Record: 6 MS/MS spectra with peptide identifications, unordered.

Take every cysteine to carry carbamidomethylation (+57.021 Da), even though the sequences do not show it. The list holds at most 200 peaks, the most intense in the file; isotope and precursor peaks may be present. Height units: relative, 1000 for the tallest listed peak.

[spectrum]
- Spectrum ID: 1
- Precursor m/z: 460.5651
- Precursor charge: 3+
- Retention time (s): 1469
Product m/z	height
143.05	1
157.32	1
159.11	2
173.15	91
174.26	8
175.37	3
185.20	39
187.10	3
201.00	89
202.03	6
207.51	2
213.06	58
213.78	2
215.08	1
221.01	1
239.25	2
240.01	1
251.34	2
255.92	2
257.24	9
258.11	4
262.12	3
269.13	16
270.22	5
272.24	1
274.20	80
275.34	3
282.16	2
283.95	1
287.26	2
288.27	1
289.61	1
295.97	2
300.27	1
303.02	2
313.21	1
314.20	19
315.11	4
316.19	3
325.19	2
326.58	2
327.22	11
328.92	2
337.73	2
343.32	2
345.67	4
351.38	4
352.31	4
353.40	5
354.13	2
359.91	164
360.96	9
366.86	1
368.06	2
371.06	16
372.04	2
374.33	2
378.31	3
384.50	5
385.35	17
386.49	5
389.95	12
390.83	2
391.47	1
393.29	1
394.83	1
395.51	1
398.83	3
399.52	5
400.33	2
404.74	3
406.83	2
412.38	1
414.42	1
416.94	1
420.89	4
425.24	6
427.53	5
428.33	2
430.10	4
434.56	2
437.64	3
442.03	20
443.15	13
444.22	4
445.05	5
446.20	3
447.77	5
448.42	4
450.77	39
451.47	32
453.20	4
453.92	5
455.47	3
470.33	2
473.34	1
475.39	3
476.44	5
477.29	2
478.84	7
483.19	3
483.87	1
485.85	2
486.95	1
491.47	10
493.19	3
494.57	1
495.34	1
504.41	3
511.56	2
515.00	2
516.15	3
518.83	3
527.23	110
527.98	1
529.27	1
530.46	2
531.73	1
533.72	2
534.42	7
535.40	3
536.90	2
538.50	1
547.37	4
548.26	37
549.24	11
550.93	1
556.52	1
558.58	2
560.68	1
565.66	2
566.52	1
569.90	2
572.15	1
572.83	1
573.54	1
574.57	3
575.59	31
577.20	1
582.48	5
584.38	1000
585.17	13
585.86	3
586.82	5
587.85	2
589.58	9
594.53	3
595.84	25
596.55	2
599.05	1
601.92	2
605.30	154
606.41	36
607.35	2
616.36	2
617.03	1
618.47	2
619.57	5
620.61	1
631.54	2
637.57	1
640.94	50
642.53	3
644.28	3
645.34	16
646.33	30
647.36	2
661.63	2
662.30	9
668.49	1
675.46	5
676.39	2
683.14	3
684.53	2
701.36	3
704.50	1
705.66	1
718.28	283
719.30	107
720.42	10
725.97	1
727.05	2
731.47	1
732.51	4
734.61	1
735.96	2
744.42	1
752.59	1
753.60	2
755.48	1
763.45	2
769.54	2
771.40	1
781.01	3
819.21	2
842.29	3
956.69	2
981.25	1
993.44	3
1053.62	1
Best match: VINPNGWAESHR (fairly high, 90%)
PTMs: none
Monoisotopic mass: 1378.6742 Da
Bond coverage: 3 of 11
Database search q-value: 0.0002
Ion assignments: a2 at 185.20, b2 at 213.06, y9 2+ at 527.23, y10 2+ at 584.38, y11 2+ at 640.94

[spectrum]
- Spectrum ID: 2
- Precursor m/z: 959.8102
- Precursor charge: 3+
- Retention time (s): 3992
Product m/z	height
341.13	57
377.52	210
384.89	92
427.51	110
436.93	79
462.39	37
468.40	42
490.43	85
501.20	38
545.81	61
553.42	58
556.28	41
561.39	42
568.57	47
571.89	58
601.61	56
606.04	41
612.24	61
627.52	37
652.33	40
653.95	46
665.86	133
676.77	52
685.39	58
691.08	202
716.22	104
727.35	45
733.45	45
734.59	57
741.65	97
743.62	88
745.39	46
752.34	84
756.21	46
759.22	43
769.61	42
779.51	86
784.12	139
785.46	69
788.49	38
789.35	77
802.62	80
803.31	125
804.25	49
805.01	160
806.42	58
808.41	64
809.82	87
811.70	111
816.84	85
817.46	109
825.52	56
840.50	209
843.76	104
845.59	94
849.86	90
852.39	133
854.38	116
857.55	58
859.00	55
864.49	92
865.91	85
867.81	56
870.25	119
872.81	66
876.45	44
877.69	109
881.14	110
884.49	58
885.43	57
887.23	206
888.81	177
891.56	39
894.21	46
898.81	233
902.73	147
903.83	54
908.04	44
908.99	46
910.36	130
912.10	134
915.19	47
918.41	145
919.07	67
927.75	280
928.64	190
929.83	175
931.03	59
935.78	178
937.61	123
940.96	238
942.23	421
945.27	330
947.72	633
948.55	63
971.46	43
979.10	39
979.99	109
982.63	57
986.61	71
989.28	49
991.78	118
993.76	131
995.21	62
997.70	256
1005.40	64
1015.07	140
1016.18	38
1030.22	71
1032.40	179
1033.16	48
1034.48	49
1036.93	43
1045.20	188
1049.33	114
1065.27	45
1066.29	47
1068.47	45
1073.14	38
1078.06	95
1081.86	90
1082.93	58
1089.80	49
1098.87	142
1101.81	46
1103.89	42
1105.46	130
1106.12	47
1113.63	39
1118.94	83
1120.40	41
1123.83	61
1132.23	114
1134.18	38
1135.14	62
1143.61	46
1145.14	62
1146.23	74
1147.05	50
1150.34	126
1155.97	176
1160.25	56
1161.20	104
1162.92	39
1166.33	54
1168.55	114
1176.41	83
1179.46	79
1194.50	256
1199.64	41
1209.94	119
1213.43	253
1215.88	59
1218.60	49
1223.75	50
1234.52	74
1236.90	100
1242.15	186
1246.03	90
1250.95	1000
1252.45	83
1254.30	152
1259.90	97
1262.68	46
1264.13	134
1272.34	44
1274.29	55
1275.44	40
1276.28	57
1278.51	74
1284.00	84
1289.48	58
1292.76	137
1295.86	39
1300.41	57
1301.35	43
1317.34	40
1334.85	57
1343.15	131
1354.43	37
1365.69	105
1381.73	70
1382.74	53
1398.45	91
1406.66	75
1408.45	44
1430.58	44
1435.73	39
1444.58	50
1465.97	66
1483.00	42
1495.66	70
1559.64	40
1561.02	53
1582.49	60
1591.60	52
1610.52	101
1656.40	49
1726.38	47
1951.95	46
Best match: YFAANDLGTDTVLLLDSAADSYAITTR (fairly high, 90%)
PTMs: none
Monoisotopic mass: 2876.4080 Da
Bond coverage: 7 of 26
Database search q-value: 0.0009
Ion assignments: y3 at 377.52, y4 at 490.43, y7 at 811.70, y9 at 997.70, y21 2+ at 1098.87, b22-H2O 2+ at 1150.34, y11 at 1155.97, y23 2+ at 1213.43, b24 2+ or b12-H2O at 1250.95

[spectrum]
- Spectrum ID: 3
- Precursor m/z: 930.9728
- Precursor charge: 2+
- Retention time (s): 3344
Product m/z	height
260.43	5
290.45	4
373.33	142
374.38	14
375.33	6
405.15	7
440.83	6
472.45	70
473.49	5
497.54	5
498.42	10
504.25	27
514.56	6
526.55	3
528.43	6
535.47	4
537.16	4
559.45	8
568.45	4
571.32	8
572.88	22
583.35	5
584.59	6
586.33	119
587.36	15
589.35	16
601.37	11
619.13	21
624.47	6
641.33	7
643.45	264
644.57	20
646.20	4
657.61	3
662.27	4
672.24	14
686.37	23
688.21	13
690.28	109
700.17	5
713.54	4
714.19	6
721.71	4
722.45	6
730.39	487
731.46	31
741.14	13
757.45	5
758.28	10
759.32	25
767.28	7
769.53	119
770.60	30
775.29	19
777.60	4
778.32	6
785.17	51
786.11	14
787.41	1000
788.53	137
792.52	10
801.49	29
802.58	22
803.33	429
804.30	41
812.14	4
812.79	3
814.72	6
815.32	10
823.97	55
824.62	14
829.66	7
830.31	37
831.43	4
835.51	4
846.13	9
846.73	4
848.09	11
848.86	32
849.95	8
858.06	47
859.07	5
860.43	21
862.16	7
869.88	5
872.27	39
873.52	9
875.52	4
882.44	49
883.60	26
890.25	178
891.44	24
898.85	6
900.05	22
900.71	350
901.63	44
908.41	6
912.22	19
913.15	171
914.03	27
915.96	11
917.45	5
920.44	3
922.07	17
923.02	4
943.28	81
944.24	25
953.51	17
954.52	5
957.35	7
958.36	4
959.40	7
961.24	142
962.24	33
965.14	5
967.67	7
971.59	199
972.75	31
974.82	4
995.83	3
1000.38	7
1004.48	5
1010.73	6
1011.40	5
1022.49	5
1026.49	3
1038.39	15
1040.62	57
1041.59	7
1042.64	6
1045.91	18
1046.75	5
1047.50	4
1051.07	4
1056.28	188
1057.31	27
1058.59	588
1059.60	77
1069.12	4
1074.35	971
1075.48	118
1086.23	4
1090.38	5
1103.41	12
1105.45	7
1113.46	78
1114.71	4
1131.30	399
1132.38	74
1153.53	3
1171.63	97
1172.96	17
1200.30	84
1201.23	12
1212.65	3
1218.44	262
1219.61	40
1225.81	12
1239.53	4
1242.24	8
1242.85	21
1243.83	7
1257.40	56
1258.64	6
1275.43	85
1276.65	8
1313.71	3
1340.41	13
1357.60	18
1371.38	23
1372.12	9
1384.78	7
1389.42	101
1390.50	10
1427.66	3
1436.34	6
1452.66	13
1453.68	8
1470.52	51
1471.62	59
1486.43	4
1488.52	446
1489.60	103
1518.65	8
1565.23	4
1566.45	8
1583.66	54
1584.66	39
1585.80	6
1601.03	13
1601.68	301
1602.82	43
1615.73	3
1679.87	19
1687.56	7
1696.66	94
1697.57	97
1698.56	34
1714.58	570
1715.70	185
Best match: DVCEDAISALGSGNVLIK (high, 99%)
PTMs: only the fixed ones
Monoisotopic mass: 1859.9299 Da
Bond coverage: 15 of 17
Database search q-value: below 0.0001
Ion assignments: y3 at 373.33, y3 isotope at 374.38, y4 at 472.45, y4 isotope at 473.49, b4 at 504.25, y5 at 586.33, y5 isotope at 587.36, b5 at 619.13, y6 at 643.45, y6 isotope at 644.57, b6 at 690.28, y7 at 730.39, y7 isotope at 731.46, y8-H2O at 769.53, y8-H2O isotope at 770.60, b7-H2O at 785.17, b7-H2O isotope at 786.11, y8 at 787.41, y8 isotope at 788.53, b7 at 803.33, b7 isotope at 804.30, y16 2+ at 823.97, b8-H2O at 872.27, y9-H2O at 882.44, b8 at 890.25, b8 isotope at 891.44, y9 at 900.71, y9 isotope at 901.63, b9-H2O at 943.28, b9-H2O isotope at 944.24, b9 at 961.24, b9 isotope at 962.24, y10 at 971.59, y10 isotope at 972.75, y11-H2O at 1040.62, y11-H2O isotope at 1041.59, b10-H2O at 1056.28, b10-H2O isotope at 1057.31, y11 at 1058.59, y11 isotope at 1059.60, b10 at 1074.35, b10 isotope at 1075.48, b11-H2O at 1113.46, b11 at 1131.30, b11 isotope at 1132.38, y12 at 1171.63, b12-H2O at 1200.30, b12-H2O isotope at 1201.23, b12 at 1218.44, b12 isotope at 1219.61, y13 at 1242.85, y13 isotope at 1243.83, b13-H2O at 1257.40, b13 at 1275.43, b14 at 1389.42, b14 isotope at 1390.50, b15-H2O at 1470.52, b15-NH3 at 1471.62, b15 at 1488.52, b15 isotope at 1489.60, b16-H2O at 1583.66, b16 at 1601.68, b16 isotope at 1602.82, b17-H2O at 1696.66, b17-H2O isotope at 1697.57, b17 at 1714.58, b17 isotope at 1715.70

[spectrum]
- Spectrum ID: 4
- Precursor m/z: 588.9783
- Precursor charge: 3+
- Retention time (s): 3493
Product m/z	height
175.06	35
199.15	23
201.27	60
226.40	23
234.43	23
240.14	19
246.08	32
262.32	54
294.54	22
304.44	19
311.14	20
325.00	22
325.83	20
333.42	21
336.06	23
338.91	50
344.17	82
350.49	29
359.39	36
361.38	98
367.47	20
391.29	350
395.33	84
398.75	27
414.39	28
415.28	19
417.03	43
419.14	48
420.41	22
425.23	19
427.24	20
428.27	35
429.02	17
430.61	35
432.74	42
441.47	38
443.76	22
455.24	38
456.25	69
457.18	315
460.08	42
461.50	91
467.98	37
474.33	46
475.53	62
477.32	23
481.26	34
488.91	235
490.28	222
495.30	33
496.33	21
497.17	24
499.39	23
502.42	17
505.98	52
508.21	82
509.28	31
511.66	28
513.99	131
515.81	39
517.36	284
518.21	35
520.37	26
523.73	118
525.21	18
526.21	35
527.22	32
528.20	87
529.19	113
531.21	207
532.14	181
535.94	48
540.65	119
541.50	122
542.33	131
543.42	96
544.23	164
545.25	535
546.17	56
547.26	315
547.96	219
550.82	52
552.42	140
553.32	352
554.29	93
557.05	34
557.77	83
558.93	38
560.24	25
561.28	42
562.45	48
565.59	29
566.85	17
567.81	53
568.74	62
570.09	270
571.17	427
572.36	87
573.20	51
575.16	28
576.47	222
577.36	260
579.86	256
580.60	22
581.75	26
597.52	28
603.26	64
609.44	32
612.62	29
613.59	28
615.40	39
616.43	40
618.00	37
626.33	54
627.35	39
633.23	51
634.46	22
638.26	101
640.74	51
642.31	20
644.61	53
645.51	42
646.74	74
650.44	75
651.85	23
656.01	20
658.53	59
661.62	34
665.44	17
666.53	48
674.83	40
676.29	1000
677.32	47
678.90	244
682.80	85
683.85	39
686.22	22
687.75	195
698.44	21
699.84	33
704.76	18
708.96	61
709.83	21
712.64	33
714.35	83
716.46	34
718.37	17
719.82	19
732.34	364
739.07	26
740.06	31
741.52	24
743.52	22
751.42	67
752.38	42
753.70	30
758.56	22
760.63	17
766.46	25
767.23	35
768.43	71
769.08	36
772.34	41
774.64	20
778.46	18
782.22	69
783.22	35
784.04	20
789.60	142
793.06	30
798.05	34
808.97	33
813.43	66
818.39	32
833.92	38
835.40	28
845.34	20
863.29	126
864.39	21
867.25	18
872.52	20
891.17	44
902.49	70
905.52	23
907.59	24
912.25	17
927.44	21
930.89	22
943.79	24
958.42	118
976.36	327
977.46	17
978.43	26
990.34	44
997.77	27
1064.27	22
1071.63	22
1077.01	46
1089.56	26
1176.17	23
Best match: VVDTVAFMLIDAVESR (high, 99%)
PTMs: none
Monoisotopic mass: 1763.9128 Da
Bond coverage: 9 of 15
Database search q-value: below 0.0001
Ion assignments: y1 at 175.06, b2 at 199.15, y3 at 391.29, y7 2+ at 395.33, b9 2+ at 488.91, y4 at 490.28, y9 2+ at 517.36, y5-NH3 at 544.23, b10 2+ at 545.25, y5 at 561.28, b12 2+ at 638.26, y6 at 676.29, y6 isotope at 677.32, b13-H2O 2+ at 678.90, b13 2+ at 687.75, b7-H2O at 714.35, b7 at 732.34, y7 at 789.60, b8 at 863.29, b8 isotope at 864.39, y8 at 902.49, b9-H2O at 958.42, b9 at 976.36, b9 isotope at 977.46, b10 at 1089.56

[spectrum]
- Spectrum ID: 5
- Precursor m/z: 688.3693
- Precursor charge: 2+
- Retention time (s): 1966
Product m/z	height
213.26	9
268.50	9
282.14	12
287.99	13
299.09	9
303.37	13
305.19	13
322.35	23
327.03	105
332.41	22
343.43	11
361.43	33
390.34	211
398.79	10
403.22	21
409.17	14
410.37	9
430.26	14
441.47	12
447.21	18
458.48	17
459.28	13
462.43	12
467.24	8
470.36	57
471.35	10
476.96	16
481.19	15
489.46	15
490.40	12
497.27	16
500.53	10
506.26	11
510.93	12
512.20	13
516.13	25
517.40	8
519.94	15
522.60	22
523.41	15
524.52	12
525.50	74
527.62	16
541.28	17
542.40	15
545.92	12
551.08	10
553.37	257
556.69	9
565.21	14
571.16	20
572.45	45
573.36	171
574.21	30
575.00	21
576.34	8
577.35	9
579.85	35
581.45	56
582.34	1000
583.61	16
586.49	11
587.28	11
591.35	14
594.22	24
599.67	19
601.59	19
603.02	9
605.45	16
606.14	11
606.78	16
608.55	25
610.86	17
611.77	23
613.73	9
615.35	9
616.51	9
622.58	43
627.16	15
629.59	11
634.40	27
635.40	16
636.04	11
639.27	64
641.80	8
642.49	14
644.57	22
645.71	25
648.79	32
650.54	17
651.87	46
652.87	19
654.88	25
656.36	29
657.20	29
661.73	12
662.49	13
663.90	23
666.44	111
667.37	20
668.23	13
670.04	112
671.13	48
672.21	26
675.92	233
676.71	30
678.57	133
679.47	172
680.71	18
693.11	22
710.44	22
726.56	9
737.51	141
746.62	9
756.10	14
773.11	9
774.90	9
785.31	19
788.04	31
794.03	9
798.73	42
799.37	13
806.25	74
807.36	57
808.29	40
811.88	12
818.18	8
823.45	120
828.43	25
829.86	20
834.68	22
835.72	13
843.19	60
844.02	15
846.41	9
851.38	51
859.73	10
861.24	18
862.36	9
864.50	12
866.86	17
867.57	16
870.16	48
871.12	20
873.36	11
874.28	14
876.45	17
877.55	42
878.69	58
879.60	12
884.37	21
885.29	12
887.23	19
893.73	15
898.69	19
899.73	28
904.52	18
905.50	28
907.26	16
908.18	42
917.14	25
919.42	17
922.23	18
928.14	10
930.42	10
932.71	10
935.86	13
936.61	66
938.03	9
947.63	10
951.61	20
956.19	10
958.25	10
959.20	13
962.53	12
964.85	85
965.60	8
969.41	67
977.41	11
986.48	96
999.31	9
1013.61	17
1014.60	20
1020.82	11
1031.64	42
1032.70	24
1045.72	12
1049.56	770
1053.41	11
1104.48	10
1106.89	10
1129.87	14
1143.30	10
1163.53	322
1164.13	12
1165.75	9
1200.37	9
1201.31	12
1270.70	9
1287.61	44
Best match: VINPTNALYSQR (high, 99%)
PTMs: none
Monoisotopic mass: 1374.7256 Da
Bond coverage: 7 of 11
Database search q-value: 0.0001
Ion assignments: b3 at 327.03, y3 at 390.34, y4 at 553.37, y10-H2O 2+ at 573.36, y10 2+ at 582.34, b6 at 639.27, y5 at 666.44, y5 isotope at 667.37, precursor-H2O 2+ at 679.47, b7 at 710.44, y6 at 737.51, b8 at 823.45, y7 at 851.38, b9 at 986.48, y9-H2O at 1031.64, y9-H2O isotope at 1032.70, y9 at 1049.56, y10 at 1163.53

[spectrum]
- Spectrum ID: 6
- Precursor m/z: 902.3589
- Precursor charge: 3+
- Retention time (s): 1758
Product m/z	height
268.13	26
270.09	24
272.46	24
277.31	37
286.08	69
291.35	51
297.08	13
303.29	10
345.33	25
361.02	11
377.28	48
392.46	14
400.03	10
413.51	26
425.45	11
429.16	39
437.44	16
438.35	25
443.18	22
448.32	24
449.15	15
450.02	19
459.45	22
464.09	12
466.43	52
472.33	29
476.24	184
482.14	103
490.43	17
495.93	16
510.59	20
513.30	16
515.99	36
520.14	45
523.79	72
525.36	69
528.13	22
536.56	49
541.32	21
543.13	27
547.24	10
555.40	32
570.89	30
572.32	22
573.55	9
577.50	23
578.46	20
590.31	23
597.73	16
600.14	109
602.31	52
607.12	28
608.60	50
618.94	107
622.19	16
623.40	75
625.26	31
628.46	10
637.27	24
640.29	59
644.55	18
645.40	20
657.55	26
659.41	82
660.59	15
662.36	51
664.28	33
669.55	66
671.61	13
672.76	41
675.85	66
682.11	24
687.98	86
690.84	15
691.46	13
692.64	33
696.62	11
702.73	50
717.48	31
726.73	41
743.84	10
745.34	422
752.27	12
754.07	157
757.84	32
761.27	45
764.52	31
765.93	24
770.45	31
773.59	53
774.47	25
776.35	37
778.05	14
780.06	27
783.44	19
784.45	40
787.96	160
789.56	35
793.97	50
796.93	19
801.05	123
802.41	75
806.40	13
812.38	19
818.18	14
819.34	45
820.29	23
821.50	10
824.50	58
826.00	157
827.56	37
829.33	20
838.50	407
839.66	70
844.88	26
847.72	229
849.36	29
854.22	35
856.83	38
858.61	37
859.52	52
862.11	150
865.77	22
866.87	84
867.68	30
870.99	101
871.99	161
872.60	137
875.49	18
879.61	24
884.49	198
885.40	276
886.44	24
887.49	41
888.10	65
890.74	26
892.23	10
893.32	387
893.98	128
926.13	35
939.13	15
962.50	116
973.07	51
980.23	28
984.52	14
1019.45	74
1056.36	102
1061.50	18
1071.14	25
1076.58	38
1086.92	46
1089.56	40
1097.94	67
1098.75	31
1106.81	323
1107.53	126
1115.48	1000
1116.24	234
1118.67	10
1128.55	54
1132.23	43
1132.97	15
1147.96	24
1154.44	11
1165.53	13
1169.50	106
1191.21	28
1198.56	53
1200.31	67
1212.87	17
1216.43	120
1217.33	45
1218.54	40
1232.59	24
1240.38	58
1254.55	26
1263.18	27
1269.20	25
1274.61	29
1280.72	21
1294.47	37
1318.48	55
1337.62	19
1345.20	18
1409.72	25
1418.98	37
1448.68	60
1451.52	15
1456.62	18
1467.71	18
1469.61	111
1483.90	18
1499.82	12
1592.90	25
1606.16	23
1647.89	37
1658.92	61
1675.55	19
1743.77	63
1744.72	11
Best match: DTCVPGGGGGGDGEPGVCNPTCANDER (fairly high, 90%)
PTMs: only the fixed ones
Monoisotopic mass: 2704.0548 Da
Bond coverage: 5 of 26
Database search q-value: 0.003
Ion assignments: b4 at 476.24, y10 2+ at 618.94, y13 2+ at 745.34, y14-H2O 2+ at 801.05, y15 2+ at 838.50, b19 2+ at 872.60, y8 at 962.50, y23 2+ at 1115.48, b14 at 1216.43, b14 isotope at 1217.33, y11-NH3 at 1318.48, b17 at 1469.61, b19 at 1743.77, b19 isotope at 1744.72

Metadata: Organism of origin: Verticillium longisporum. Sample conditions: strain: Vl43; material: culture supernatant (exoproteome); medium: simulated xylem medium; time: 4 days in test medium after 4 days pre-culture. Enzyme: trypsin. Fragment spectra were generated by CID and measured on LTQ Orbitrap Velos. MS2 resolution: low (0.5 m/z tolerance).